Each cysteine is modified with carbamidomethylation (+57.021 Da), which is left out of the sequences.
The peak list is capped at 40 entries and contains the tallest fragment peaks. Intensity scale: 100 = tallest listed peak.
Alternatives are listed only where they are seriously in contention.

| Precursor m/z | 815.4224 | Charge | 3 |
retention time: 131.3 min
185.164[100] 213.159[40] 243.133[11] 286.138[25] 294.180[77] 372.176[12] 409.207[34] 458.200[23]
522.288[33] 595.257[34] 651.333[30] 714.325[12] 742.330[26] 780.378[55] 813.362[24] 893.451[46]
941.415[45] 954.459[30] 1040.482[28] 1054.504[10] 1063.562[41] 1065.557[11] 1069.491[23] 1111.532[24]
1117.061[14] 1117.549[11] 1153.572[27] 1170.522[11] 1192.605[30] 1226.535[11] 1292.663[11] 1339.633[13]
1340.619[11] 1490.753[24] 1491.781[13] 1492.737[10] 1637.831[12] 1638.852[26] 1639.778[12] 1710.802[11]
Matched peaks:
y2 +FK	294.180
y3 +D	409.207
y4 +I	522.288
y5 +E	651.333
y6 +E	780.378
y7 +L	893.451
y9 +GL	1063.562
y10 +E	1192.605
y14	1637.831
b2 +VL	213.159
b11	1153.572
a2	185.164
internal LE	243.133
internal VEG	286.138
internal LEE	372.176
Top candidate: VLSANNAHFAQVEGLLEEIDFK
Match confidence: high, 99%
Not ruled out: none in contention
Mods: none
Chemical formula: C110H170N28O35
Precursor error: +2.9 ppm
Share of listed intensity explained: 55%
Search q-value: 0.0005
Protein: Hypoxia up-regulated protein 1 (MEDL_67483, A0A8S3VM98)
Residues: 283-304
Species: Mytilus edulis
Observed mass: 2443.245 Da
Order not fixed by the main ion series: V1-L2, S3-H8, F9-Q11, G14-L15, F21-K22

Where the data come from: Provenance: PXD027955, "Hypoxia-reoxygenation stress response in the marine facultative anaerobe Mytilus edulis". organism=Mytilus edulis. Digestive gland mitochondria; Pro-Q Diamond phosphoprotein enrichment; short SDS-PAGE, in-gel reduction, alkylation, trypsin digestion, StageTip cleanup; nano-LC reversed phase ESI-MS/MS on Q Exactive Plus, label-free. Experimental condition: material: digestive gland mitochondria; extract: phosphoprotein enrichment; treatment: normoxic control. The enzyme used for digestion was trypsin.